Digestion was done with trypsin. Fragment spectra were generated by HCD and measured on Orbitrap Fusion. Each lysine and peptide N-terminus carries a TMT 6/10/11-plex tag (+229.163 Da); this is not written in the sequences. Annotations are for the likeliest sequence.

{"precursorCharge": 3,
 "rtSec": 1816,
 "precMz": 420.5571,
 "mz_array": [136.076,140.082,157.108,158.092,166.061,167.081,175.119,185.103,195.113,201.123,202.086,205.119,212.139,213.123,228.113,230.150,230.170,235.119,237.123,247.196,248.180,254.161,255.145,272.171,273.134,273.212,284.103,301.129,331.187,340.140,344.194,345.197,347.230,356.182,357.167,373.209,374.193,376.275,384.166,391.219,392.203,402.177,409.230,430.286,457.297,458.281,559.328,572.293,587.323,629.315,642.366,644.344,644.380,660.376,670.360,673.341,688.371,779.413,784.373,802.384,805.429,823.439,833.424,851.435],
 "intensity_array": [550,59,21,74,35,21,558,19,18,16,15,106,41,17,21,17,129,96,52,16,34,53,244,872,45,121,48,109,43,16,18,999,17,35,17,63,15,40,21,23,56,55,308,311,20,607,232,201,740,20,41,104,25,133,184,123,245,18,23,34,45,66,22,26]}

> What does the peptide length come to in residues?
The peptide has 8 residues.

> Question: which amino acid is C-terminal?
R (arginine).

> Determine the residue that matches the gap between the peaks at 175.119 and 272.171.
A difference of 97.052 is observed; it matches proline (P), residue mass 97.053.

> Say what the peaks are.
mz,ion
136.076,Imm-Y
157.108,y1-H2O
158.092,y1-NH3
175.119,y1
205.119,y3 2+
230.170,whole tag
235.119,internal HP
254.161,y2-H2O
255.145,y2-NH3
272.171,y2
273.134,internal YH-CO
301.129,internal YH
345.197,b1
384.166,internal TYH-H2O
391.219,y3-H2O
392.203,y3-NH3
402.177,internal TYH
409.230,y3
430.286,a2
458.281,b2
559.328,a3
572.293,y4
587.323,b3
660.376,a4
670.360,b4-H2O
673.341,y5
688.371,b4
784.373,y6-H2O
802.384,y6
823.439,a5
833.424,b5-H2O
851.435,b5

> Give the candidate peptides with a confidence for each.
DLETYHPR [99%]

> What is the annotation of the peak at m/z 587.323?
The m/z 587.323 peak is b3, meaning the first 3 residues (DLE), charge 1+.